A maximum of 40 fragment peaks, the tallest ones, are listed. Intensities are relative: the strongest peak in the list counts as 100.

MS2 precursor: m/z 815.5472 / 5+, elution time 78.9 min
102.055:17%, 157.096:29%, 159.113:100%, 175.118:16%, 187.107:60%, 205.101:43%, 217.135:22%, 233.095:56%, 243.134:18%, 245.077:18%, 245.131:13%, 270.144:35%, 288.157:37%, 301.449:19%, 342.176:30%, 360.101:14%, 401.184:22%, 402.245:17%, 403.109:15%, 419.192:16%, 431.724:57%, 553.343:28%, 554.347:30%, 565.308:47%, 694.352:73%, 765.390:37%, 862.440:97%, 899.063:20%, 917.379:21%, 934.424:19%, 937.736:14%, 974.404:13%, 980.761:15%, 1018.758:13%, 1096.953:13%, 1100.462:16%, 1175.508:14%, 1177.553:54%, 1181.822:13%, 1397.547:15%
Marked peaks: Imm-E (102.055) | a2 (159.113) | y1 (175.118) | b2 (187.107) | internal TM-CO (205.101) | internal MI-CO (217.135) | internal TM (233.095) | internal IE (243.134) | internal ED (245.077) | internal MI (245.131) | b3-H2O (270.144) | b3 (288.157) | internal EDD (360.101) | b4-H2O (401.184) | y3 (402.245) | internal DGDD (403.109) | b4 (419.192) | y7++ (431.724) | y4 (565.308) | y5 (694.352) | y6 (765.390) | y7 (862.440) | y25+++ (899.063) | y28+++ (1018.758)
Proposed peptide: SVTMIEDDEDEDGDDLLHHHHGSHGSSSGDPAEYNLR, probability 0.90
Elemental formula: C166H245N51O68S
Precursor error: -0.1 ppm
Share of listed intensity explained: 72%
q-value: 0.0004
Precursor neutral mass: 4072.700 Da
Residues whose order the peaks leave open: S1-V2, I5-E9, D10-D12, G13-D30, N35-L36

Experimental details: organism=Sus scrofa domesticus. Protease for the digest: trypsin. Spectra from Q Exactive HF, fragmentation method HCD.